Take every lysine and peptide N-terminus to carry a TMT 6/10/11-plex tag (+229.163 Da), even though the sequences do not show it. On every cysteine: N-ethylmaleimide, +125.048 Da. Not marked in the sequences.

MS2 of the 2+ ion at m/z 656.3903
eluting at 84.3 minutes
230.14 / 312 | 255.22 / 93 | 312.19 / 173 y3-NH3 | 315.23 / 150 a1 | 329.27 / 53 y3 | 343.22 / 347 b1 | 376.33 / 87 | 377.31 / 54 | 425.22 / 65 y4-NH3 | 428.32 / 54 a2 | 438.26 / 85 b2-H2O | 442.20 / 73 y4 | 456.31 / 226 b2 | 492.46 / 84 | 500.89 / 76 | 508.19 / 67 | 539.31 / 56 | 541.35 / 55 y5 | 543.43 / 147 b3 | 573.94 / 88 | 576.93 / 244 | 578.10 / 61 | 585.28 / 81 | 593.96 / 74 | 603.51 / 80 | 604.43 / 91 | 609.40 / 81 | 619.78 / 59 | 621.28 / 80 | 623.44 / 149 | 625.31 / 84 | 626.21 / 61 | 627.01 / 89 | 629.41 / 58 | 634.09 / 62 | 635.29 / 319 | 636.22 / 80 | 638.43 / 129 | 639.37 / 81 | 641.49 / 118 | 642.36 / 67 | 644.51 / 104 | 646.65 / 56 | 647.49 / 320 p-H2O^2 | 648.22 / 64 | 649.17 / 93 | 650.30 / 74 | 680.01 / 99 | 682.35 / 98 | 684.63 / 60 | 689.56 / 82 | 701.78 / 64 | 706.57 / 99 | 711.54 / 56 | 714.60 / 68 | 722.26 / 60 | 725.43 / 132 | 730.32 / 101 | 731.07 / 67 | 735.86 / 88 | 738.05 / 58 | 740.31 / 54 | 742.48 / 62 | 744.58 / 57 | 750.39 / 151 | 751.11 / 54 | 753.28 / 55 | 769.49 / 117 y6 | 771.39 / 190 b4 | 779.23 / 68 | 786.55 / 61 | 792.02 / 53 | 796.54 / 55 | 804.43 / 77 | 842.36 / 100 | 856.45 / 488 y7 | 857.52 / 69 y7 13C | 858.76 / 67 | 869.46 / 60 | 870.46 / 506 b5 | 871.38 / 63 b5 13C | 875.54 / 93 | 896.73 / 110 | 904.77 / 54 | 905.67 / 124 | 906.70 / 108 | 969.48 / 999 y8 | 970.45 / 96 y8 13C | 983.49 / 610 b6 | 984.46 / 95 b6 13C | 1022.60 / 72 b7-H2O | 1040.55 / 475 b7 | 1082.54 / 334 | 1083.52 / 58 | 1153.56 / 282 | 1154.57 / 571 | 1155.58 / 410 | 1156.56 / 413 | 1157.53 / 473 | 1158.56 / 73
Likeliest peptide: LLSCVLGPR, 99%
Mods: only the fixed ones
Formula: C56[13C]4H103N14[15N]O15S
Error: +5.9 ppm
Matched intensity: 39%
Species: Mus musculus
Residues whose order the peaks leave open: P8-R9

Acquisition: The sample was sourced from Mus musculus. The peptides come from proteins digested with trypsin. Recorded with CID fragmentation (instrument: LTQ Orbitrap Velos). Fragment m/z values are accurate only to about 0.5.